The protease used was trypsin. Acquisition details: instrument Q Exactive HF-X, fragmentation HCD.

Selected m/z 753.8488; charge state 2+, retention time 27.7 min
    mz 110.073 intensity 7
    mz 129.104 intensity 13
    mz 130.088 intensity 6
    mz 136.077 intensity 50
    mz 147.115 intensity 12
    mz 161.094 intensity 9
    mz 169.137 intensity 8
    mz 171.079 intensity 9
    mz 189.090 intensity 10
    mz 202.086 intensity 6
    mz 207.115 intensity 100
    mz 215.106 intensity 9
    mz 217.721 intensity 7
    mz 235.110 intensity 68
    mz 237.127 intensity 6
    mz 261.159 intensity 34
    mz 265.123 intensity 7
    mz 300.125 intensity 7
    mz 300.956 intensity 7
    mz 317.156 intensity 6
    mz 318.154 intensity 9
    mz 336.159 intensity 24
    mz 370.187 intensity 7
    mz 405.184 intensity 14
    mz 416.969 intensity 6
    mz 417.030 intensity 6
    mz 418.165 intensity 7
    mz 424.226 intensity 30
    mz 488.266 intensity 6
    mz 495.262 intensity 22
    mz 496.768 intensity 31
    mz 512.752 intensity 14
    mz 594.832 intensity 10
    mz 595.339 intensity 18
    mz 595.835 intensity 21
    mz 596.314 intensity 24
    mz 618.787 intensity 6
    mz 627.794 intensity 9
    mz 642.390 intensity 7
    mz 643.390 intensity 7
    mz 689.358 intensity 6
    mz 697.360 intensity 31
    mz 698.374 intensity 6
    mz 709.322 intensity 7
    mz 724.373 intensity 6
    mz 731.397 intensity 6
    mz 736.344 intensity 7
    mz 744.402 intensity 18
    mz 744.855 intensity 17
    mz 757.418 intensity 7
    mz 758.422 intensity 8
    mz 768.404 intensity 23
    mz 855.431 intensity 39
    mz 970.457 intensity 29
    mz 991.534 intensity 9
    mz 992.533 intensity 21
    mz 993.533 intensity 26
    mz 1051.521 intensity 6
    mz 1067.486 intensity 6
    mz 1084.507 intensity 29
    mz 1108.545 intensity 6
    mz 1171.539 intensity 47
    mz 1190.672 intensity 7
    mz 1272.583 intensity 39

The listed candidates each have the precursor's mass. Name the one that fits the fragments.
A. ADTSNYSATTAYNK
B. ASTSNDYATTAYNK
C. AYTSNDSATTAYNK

C
Matched b and y ions stand at 7 for A, 6 for B and 13 for C.

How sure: almost certain
Fragment ions:
129.104 y1-H2O
130.088 y1-NH3
136.077 imm(Y)
147.115 y1
161.094 int TS-CO
171.079 int TS-H2O
189.090 int TS
202.086 int SN
207.115 a2
235.110 b2
237.127 int YT-CO
261.159 y2
265.123 int YT
336.159 b3
405.184 b4-H2O
418.165 int TSND
424.226 y3
495.262 y4
596.314 y5
627.794 y12-H2O²⁺
697.360 y6
709.322 y13-H2O²⁺
768.404 y7
855.431 y8
970.457 y9
1067.486 y10-NH3
1084.507 y10
1171.539 y11
1272.583 y12